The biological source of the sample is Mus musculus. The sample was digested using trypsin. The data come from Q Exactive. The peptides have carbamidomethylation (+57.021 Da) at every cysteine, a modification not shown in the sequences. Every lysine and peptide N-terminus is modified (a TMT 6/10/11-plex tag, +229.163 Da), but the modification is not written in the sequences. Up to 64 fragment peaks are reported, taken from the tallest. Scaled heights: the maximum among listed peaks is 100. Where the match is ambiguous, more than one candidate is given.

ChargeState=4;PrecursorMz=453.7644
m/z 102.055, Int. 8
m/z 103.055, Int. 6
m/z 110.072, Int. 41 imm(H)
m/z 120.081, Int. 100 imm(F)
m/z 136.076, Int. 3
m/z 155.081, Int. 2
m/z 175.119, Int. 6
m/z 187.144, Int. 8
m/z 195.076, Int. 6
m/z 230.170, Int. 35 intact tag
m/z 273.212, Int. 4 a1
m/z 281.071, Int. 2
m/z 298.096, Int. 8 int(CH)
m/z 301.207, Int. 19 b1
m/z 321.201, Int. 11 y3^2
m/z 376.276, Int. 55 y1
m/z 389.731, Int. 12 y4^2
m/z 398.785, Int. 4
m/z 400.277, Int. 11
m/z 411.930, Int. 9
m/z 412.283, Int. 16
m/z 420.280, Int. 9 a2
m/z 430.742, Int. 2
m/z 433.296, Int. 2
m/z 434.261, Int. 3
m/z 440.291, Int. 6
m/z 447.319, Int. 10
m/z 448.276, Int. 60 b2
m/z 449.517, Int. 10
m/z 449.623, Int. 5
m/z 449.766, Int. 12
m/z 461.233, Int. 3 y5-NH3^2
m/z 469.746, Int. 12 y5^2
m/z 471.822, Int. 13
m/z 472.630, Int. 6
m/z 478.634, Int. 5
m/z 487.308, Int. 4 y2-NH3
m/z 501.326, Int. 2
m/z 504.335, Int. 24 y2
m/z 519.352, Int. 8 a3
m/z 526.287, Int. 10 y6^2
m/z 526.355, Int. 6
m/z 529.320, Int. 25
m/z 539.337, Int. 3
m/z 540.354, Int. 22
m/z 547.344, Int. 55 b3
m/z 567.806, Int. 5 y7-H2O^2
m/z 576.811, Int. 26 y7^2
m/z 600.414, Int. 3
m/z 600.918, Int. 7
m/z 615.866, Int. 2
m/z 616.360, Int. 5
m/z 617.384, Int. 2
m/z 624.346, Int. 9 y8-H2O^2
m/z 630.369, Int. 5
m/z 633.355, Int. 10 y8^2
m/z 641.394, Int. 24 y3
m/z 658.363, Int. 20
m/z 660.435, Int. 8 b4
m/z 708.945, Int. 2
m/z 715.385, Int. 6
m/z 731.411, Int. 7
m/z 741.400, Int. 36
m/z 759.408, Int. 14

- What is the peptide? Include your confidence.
  AFVLTLCHHQK (0.99)